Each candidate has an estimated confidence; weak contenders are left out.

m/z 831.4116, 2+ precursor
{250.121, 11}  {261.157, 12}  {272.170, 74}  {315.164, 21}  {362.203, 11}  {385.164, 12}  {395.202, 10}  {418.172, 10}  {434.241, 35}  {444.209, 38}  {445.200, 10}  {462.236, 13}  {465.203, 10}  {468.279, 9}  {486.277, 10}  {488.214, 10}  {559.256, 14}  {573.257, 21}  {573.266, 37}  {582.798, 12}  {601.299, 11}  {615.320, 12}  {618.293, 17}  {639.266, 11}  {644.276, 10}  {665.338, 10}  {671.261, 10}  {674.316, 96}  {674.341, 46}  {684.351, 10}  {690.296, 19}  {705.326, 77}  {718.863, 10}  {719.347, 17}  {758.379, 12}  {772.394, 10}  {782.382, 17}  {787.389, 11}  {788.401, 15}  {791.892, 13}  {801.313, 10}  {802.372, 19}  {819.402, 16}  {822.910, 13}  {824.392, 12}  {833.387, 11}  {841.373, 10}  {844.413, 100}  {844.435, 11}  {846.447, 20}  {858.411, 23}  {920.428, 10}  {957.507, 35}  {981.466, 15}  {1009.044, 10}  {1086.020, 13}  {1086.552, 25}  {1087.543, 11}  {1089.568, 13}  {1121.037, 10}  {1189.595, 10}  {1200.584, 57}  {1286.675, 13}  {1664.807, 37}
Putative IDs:
  SNLFNEIGLTEGDPR - 99%
Precursor error: +1.8 ppm
Cleavages seen: 9 of 14
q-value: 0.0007
Neutral mass: 1660.809 Da
Cleavage: one end was not made by the enzyme
Stretches of unproven order: S1-L3, E11-D13, P14-R15
Fragment ions:
272.170: y2
573.266: y5
674.316: y6
787.389: y7
844.413: y8
957.507: y9
1086.552: y10
1200.584: y11
674.341: y12(2+)
315.164: b3
462.236: b4
705.326: b6
1089.568: b10
665.338: y12-18(2+)
445.200: b4-17
559.256: b5-17
858.411: b8-17
434.241: a4
822.910: prec-17(2+)

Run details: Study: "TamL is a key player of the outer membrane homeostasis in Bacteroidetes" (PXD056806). The origin of the sample is Flavobacterium johnsoniae. The sample: medium: CYE medium. Enzyme: trypsin. Instrument of acquisition: timsTOF Pro.